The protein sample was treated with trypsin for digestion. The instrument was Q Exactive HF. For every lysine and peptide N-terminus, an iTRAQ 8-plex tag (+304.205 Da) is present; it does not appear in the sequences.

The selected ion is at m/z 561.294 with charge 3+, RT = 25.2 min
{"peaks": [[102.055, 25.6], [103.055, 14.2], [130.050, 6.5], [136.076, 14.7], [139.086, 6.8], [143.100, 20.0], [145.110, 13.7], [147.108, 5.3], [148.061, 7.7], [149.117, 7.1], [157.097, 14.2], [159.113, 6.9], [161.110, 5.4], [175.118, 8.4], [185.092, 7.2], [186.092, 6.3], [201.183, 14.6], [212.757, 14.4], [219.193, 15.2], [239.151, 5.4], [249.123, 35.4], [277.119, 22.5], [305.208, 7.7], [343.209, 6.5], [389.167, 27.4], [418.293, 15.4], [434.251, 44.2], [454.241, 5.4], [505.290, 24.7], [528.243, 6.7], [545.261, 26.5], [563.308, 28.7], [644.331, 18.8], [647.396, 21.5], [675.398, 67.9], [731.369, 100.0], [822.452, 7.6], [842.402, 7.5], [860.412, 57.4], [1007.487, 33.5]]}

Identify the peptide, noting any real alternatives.
EAGIFESVRPSGE
Confidence in the match: secure, 99%
Not ruled out: none close

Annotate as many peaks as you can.
148.061 y1+, 389.167 y4+, 545.261 y5+, 644.331 y6+, 731.369 y7+, 860.412 y8+, 1007.487 y9+, 434.251 b1+, 505.290 b2+, 675.398 b4+, 822.452 b5+, 130.050 y1-H2O+, 528.243 y5-NH3+, 842.402 y8-H2O+, 157.097 int PS-CO, 185.092 int PS, 249.123 int FE-CO, 277.119 int FE, 343.209 int SVR, 102.055 imm(E)

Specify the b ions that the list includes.
b1, b2, b4 and b5.

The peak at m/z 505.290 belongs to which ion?
The ion at m/z 505.290 is b2+, corresponding to the first 2 residues (EA), charge 1+.

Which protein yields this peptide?
Cytochrome c oxidase subunit 6C (A0A3Q1G1L1), residues 64 to 76.